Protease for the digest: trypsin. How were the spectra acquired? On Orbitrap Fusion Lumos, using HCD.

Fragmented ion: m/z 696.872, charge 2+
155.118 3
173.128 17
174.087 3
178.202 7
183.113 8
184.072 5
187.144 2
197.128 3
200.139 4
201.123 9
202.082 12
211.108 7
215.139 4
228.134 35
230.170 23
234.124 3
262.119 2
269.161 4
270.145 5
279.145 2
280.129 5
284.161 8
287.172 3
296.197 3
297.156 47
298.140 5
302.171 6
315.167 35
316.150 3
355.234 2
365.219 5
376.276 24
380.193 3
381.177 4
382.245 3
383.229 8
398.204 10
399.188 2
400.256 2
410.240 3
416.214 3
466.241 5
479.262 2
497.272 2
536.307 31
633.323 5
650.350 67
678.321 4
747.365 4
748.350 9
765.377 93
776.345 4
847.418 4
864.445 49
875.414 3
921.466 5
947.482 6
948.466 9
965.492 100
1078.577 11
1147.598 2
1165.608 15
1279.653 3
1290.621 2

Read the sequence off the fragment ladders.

The precursor at m/z 696.872, charge 2+, has a neutral mass of 1391.729 Da.

y series | from C-terminus | start H2O + H+ (19.018):
y1 376.276: +357.258 = K(+229.16)
y2 536.307: +160.031 = C(+57.02)
y3 650.350: +114.043 = N
y4 765.377: +115.027 = D
y5 864.445: +99.068 = V
y6 965.492: +101.047 = T
y7 1078.577: +113.085 = L/I
y8 1165.608: +87.031 = S
y9 1279.653: +114.045 = N
End of the y ladder to MH+: 113.08 = L/I

The b-ion series, read from the N-terminus, with a start of 1.007 (one proton):
b2 228.134: +227.127 = a mass that would fit A + R, or L/I + N, or Q + V
b3 315.167: +87.033 = S

INSITVDNC(cam)K(tmt) is the matched peptide, and its calculated mass is 1391.728 Da. Note that the steps do not separate L from I.

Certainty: 0.99
Interpreted peaks: 965.492 (y6) | 765.377 (y4) | 650.350 (y3) | 864.445 (y5) | 297.156 (b3-H2O) | 228.134 (b2) | 315.167 (b3) | 536.307 (y2) | 376.276 (y1) | 230.170 (tag ion) | 173.128 (int SI-CO) | 1165.608 (y8) | 202.082 (int NS) | 1078.577 (y7) | 948.466 (y6-NH3) | 748.350 (y4-NH3) | 201.123 (int SI) | 183.113 (int SI-H2O) | 284.161 (int SIT-H2O) | 211.108 (b2-NH3) | 302.171 (int SIT) | 947.482 (y6-H2O) | 633.323 (y3-NH3) | 298.140 (b3-NH3) | 184.072 (int NS-H2O) | 747.365 (y4-H2O) | 200.139 (a2) | 847.418 (y5-NH3) | 215.139 (int IT) | 287.172 (a3) | 174.087 (int NS-CO) | 410.240 (b4-H2O) | 316.150 (int TVD) | 1279.653 (y9) | 416.214 (int NSIT) | 197.128 (int IT-H2O) | 1147.598 (y8-H2O) | 187.144 (int IT-CO)